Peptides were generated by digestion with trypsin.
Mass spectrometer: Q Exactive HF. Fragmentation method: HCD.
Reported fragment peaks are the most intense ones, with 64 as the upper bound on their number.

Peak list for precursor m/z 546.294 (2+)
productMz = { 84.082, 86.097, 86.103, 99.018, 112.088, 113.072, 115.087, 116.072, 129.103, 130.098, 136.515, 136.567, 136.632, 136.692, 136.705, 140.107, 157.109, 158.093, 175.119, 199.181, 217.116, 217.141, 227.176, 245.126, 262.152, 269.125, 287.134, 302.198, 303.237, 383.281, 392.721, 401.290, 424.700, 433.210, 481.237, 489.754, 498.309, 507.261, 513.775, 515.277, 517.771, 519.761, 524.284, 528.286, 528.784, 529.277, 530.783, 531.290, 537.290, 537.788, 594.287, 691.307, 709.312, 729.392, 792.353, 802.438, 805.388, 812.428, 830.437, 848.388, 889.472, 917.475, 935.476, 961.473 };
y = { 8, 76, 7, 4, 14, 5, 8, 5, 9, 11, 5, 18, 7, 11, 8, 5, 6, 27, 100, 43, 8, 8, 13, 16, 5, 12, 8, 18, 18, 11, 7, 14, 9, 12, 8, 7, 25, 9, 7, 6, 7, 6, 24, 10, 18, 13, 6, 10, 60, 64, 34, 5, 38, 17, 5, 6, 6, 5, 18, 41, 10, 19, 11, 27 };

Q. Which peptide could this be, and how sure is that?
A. ILRDSSGTSR (confident)

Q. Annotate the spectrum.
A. 86.097 is immonium L/I, 112.088 is immonium R-NH3, 157.109 is y1-H2O, 158.093 is y1-NH3, 175.119 is y1, 199.181 is a2, 227.176 is b2, 245.126 is y2-NH3, 262.152 is y2, 383.281 is b3, 424.700 is y8-NH3^2, 433.210 is y8^2, 481.237 is y9-NH3^2, 489.754 is y9^2, 498.309 is b4, 507.261 is y5, 537.290 is prec-H2O^2, 537.788 is prec-NH3^2, 594.287 is y6, 691.307 is y7-H2O, 709.312 is y7, 729.392 is b7, 812.428 is b8-H2O, 830.437 is b8, 848.388 is y8-NH3, 889.472 is a9, 917.475 is b9, 961.473 is y9-NH3

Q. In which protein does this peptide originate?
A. RNA-binding motif, single-stranded-interacting protein 1 (RBMS1, P29558), residues 172 to 181.

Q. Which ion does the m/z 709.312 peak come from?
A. Peak at m/z 709.312, assigned y7: the last 7 residues (DSSGTSR), charge 1+.